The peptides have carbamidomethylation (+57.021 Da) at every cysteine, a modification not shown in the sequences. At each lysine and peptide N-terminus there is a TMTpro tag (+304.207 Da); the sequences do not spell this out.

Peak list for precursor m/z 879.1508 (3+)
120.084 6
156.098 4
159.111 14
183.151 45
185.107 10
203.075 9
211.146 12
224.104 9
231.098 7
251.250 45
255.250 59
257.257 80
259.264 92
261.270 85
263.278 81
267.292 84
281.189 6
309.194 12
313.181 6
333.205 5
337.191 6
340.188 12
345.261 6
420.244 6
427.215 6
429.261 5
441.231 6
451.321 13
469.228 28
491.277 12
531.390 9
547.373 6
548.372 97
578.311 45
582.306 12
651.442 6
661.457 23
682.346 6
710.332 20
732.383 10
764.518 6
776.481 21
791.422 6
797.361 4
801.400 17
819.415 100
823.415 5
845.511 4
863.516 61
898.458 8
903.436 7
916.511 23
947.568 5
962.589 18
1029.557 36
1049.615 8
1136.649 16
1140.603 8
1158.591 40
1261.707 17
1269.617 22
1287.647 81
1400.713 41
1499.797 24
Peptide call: DASPGSPLEELVSSVSDLPK (near certain, 99%)
Cleavages seen: 17 of 19 | Precursor neutral mass: 2634.431 Da | Residues the ladder does not order: P4-G5, P7-L8
Annotated peaks: int. PL-CO 183.151, int. PL 211.146, int. PLE 340.188, b1 420.244, y1 451.321, int. PLEE 469.228, b2 491.277, y2 548.372, b3 578.311, y3 661.457, b5 732.383, y4 776.481, a6 791.422, b6-H2O 801.400, b6 819.415, y5-H2O 845.511, y5 863.516, b7-H2O 898.458, y6 962.589, b8 1029.557, y7 1049.615, y8 1136.649, b9-H2O 1140.603, b9 1158.591, b10-H2O 1269.617, b10 1287.647, b11 1400.713, b12 1499.797

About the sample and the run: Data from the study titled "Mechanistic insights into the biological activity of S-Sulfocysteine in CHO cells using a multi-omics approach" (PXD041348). The specimen is from Cricetulus griseus. Enzymatic digestion was performed using trypsin. MS used: timsTOF Pro.